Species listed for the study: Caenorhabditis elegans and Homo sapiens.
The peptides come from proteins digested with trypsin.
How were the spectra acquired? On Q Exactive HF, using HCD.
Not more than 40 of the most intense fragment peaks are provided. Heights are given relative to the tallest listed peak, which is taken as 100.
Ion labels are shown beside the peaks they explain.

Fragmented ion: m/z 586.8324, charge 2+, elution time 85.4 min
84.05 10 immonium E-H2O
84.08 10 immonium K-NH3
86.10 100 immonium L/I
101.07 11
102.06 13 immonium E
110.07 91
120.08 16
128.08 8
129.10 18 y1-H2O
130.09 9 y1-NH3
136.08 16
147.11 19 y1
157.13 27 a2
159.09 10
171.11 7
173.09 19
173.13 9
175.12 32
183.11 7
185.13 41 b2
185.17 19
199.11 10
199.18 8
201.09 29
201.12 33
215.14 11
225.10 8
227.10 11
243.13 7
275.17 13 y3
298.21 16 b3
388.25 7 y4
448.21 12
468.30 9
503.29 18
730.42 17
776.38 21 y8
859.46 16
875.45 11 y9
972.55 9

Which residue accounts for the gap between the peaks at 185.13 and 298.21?
Gap 113.08: leucine or isoleucine (L/I), residue mass 113.08.

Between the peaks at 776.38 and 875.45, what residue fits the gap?
The spacing of 99.07 matches valine (V), whose residue mass is 99.07.

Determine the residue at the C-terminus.
Lysine (K)

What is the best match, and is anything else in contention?
1. ALLVGDSEIAGK - very high
Looks chimeric with: AELENLSQLR/2 at m/z 586.82, with y1 (175.12); b2 (201.09); y4 (503.29); y6 (730.42); y7 (859.46); y8 (972.55)